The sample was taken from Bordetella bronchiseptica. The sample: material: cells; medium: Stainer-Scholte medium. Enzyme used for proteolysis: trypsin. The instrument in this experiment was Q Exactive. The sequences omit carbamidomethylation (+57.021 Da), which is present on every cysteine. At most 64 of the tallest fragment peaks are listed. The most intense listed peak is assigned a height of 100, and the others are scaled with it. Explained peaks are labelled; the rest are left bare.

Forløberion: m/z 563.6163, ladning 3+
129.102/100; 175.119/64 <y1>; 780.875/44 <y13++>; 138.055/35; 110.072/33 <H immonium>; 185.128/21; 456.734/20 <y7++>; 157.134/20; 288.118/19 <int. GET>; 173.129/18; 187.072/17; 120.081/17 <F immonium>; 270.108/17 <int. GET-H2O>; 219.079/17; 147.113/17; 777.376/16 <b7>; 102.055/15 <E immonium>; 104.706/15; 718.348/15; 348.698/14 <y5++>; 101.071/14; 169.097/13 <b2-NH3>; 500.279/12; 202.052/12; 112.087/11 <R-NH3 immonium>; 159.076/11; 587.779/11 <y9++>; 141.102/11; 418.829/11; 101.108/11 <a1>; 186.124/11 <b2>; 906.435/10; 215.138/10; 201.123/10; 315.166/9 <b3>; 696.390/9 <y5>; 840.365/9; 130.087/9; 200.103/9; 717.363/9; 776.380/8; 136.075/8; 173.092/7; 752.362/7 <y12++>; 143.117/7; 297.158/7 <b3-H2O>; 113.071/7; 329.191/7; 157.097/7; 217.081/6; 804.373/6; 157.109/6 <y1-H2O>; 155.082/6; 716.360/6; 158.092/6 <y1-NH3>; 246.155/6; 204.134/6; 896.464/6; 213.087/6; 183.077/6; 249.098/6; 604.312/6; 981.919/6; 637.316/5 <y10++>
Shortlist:
1) KGETVFDTDEHVRR (confidence 99%)
Mods: none | Calculated mass: 1687.8278 Da | Mass error: -0.4 ppm | Explained intensity: 41% | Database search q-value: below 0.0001 | Protein match: Acetyl-CoA C-acyltransferase (L490_3211, A0ABR4R9I9) | Residues: 208-221 | Observed mass: 1687.827 Da | Order not fixed by the main ion series: F6-D7, T8-D9, E10-R13